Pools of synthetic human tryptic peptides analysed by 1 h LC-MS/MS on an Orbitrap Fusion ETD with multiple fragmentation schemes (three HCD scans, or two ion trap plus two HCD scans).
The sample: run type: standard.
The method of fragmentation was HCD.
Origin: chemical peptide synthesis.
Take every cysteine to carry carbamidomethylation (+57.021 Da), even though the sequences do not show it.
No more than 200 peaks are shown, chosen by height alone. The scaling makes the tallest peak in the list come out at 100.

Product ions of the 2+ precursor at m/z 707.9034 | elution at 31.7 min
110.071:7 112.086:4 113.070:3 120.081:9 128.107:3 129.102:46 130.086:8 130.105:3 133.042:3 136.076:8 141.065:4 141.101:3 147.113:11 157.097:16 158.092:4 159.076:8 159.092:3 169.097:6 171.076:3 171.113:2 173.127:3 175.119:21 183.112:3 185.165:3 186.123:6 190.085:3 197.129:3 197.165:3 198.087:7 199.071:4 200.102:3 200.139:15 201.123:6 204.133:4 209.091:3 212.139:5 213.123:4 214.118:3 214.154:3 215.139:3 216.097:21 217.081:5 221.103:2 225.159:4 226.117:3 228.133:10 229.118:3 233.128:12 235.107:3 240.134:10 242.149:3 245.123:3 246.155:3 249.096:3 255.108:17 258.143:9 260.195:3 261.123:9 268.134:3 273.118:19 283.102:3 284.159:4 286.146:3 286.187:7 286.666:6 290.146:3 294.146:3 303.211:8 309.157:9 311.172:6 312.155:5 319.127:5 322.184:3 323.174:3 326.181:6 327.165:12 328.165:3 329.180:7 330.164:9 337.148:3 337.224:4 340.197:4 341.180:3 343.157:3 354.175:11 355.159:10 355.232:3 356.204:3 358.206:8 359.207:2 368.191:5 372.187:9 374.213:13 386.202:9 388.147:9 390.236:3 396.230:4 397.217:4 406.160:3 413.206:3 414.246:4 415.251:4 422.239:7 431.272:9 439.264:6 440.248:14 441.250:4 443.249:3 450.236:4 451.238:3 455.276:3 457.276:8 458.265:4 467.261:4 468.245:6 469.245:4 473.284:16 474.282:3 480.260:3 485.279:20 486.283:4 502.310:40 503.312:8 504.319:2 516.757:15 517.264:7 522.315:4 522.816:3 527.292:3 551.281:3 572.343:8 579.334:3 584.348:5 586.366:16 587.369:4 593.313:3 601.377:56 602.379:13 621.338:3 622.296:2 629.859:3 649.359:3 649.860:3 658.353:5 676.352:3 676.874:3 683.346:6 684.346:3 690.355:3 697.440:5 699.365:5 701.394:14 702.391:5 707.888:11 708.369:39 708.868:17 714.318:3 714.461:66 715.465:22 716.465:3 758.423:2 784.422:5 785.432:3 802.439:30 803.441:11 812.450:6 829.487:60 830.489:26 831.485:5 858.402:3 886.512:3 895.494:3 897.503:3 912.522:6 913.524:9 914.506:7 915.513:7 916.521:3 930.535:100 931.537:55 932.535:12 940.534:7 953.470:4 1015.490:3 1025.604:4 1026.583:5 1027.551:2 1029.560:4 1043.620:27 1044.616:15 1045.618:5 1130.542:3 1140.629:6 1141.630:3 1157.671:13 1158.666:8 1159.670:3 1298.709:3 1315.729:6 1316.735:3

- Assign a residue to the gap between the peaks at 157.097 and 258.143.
  For a gap of 101.046, the match is threonine (T), with residue mass 101.048.

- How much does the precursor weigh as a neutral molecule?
  (m/z − 1.00728) × 2 = 1413.792 Da.

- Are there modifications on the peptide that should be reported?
  None to report.

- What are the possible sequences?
  - VGTNLTDIVAQRK (very strong, 99%)

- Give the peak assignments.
  m/z 930.54: y8
m/z 714.46: y6
m/z 829.49: y7
m/z 601.38: y5
m/z 931.54: y8 iso1
m/z 129.10: a2
m/z 502.31: y4
m/z 1043.62: y9
m/z 830.49: y7 iso1
m/z 715.47: y6 iso1
m/z 216.10: internal-TN
m/z 273.12: internal-GTN
m/z 255.11: internal-GTN-H2O
m/z 157.10: b2
m/z 1044.62: y9 iso1
m/z 200.14: internal-NL-CO
m/z 602.38: y5 iso1
m/z 1157.67: y10
m/z 932.54: y8 iso2
m/z 354.18: b4-H2O
m/z 147.11: y1
m/z 228.13: internal-NL
m/z 355.16: b4-NH3
m/z 240.13: b3-H2O
m/z 258.14: b3
m/z 386.20: internal-GTNL
m/z 431.27: y3
m/z 330.16: internal-LTD
m/z 372.19: b4
m/z 130.09: y1-NH3
m/z 1158.67: y10 iso1
m/z 503.31: y4 iso1
m/z 159.08: internal-GT
m/z 303.21: y2
m/z 329.18: internal-TNL
m/z 286.19: y2-NH3
m/z 198.09: internal-TN-H2O
m/z 311.17: internal-TNL-H2O
m/z 912.52: y8-H2O
m/z 201.12: internal-DI-CO
m/z 468.25: b5-NH3
m/z 1140.63: y10-NH3
m/z 1315.73: y12
m/z 1026.58: y9-NH3
m/z 584.35: y5-NH3
m/z 831.49: y7 iso2
m/z 217.08: internal-TD
m/z 312.16: internal-LTD-H2O
m/z 1045.62: y9 iso2
m/z 697.44: y6-NH3
m/z 1025.60: y9-H2O
m/z 141.07: internal-GT-H2O
m/z 467.26: b5-H2O
m/z 414.25: y3-NH3
m/z 112.09: imm(R-NH3)
m/z 199.07: internal-TD-H2O
m/z 522.32: y9++
m/z 649.36: y12-H2O++
m/z 229.12: internal-DI
m/z 197.13: internal-LT-H2O
m/z 649.86: y12-H2O++ iso1
m/z 716.47: y6 iso2
m/z 356.20: internal-AQR
m/z 1141.63: y10-NH3 iso1
m/z 895.49: b9-H2O
m/z 629.86: y11++
m/z 215.14: internal-LT
m/z 1159.67: y10 iso2
m/z 1316.74: y12 iso1
m/z 522.82: y9++ iso1
m/z 579.33: y10++
m/z 200.10: internal-AQ
m/z 130.11: a2 iso1
m/z 1298.71: y12-NH3
m/z 443.25: internal-LTDI
m/z 504.32: y4 iso2
m/z 171.11: internal-VA